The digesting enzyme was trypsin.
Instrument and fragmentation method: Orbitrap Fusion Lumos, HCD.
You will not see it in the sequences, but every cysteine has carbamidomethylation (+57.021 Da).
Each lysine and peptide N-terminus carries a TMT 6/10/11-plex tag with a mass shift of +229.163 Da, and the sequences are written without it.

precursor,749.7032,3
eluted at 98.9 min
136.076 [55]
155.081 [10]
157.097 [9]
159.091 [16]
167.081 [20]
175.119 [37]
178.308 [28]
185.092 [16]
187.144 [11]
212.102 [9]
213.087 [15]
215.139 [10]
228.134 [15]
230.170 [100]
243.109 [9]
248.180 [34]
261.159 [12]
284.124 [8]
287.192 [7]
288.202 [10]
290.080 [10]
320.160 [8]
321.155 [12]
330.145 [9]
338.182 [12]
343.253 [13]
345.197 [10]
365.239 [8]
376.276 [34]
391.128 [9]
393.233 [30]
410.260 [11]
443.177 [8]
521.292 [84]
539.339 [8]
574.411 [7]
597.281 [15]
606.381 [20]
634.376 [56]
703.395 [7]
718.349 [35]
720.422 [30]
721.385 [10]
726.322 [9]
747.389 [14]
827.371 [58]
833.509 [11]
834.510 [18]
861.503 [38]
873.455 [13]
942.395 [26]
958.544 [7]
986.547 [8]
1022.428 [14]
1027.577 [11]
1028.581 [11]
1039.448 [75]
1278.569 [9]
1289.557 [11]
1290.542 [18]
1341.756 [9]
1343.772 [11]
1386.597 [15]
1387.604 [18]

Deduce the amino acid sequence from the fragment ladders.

The precursor appears at m/z 749.7032 with charge 3+; its neutral mass is 2246.088 Da.

Stepping through the y ions from the C-terminus, beginning from water plus a proton (19.018):
y1 175.119: +156.101 = R
y2 338.182: +163.063 = Y
y4 597.281: +259.099 = a mass that would fit C(+57.02) + V, or M + Q
y5 726.322: +129.041 = E
y6 827.371: +101.049 = T
y7 942.395: +115.024 = D
y8 1039.448: +97.053 = P
y10 1289.557: +250.109 = a mass that would fit S + Y
y11 1386.597: +97.040 = P
Last y -> MH+ (whole peptide): 860.50 = a gap of unknown composition

b series, read from the N-terminus, starting from a proton (1.007):
b1 393.233: +392.226 = Y with the terminal +229.16
b2 521.292: +128.059 = Q
b3 634.376: +113.084 = L/I
b5 861.503: +227.127 = a mass that would fit A + R, or L/I + N, or Q + V

These singly charged ions give only part of the sequence: YQL<gap 227.127>P<gap 250.109>PDTE<gap 259.099>YR. L stands for leucine or isoleucine, which have the same mass.

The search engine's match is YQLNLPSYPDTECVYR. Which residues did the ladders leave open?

NL accounts for the 227.127 gap (calc. 227.127).
SY accounts for the 250.109 gap (calc. 250.095).
C(cam)V accounts for the 259.099 gap (calc. 259.099).
Calculated mass 2246.088 Da; observed 2246.088 Da.

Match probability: 99%
Ions assigned: 175.12 [y1+], 338.18 [y2+], 597.28 [y4+], 726.32 [y5+], 827.37 [y6+], 942.40 [y7+], 1039.45 [y8+], 1289.56 [y10+], 1386.60 [y11+], 393.23 [b1+], 521.29 [b2+], 634.38 [b3+], 861.50 [b5+], 321.16 [y2-NH3+], 1022.43 [y8-NH3+], 1027.58 [b7-H2O+], 365.24 [a1+], 606.38 [a3+], 833.51 [a5+], 157.10 [PS-CO internal], 167.08 [PS-H2O internal], 185.09 [PS internal], 213.09 [PD internal], 228.13 [LN internal], 290.08 [EC internal], 391.13 [TEC internal], 443.18 [PDTE internal], 136.08 [Imm-Y], 230.17 [tag ion], 1028.58 [b7-H2O+ isotope], 1387.60 [y11+ isotope]